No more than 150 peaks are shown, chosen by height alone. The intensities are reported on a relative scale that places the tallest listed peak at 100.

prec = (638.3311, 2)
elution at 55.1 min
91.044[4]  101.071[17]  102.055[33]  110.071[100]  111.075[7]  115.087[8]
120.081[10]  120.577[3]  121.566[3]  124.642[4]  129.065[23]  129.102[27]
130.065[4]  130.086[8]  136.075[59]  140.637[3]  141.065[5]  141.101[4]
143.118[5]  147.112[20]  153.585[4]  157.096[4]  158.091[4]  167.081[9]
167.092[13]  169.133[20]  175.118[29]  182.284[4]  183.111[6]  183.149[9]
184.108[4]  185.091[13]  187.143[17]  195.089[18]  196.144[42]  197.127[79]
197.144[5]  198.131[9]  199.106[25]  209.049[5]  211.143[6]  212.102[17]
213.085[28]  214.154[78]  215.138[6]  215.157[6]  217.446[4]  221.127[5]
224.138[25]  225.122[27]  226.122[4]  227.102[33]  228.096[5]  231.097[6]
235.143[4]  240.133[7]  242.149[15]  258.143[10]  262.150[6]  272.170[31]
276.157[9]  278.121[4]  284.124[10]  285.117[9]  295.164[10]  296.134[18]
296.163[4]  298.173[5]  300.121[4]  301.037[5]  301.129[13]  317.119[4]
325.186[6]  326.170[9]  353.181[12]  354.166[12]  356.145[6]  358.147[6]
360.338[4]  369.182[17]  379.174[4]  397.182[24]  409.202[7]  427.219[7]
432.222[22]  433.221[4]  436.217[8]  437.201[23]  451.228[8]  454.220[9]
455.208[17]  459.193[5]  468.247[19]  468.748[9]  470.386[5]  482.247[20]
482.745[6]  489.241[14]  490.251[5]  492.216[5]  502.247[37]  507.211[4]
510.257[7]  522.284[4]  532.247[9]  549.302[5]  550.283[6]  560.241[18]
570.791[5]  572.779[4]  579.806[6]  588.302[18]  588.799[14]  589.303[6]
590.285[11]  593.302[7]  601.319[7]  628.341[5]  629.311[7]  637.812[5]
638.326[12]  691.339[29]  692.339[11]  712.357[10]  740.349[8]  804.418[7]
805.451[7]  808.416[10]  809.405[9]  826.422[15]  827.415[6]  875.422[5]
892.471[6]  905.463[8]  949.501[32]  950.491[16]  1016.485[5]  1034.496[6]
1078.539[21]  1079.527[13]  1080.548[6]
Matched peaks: y2 +YL 295.164, y3 +H 432.222, y4 +G 489.241, y5 +T 590.285, y6 +T 691.339, y7 +I 804.418, y8 +T 905.463, y9 +E 1034.496, b2 +QI 242.149, b10²⁺ 572.779, y9-H2O 1016.485, b2-H2O 224.138, b2-NH3 225.122, b3-H2O 353.181, b3-NH3 354.166, b4-H2O 454.220, b4-NH3 455.208, b8-H2O 826.422, b8-NH3 827.415, b9-H2O²⁺ 482.247, a1 101.071, a2 214.154, parent-H2O²⁺ 629.311, parent²⁺ 638.326, int(TGH-H2O) 278.121, int(TGH) 296.134, int(GHY) 358.147, int(TTGH) 397.182, int(TGHY) 459.193, Imm-E 102.055, Imm-H 110.071, Imm-Y 136.075, Imm-H+i 111.075, a2+i 215.157, y3+i 433.221, b9-H2O²⁺+i 482.745, y6+i 692.339
Hits:
1) QIETITTGHYL	99%
PTMs: none | Chemical formula: C57H90N14O19 | Monoisotopic mass: 1274.6507 Da | Share of listed intensity explained: 37% | Bond coverage: 9 of 10 | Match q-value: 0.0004 | Protein: Proteasome-associated ATPase (arc, A0A0K2GG68) | Species: Nitrospira moscoviensis

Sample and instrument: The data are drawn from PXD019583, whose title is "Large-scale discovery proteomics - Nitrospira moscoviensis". Sample from Nitrospira moscoviensis. Conditions of this sample: run type: fraction series; strain: M-1; genome: NZ_CP011801.1; material: cells; medium: NOB mineral salts medium with nitrite; setting: membrane bioreactor, steady state; extract: soluble protein fraction, high pH reversed-phase fractionated; fraction: high pH fraction 3. Cleavage enzyme: trypsin. Recorded on Q Exactive.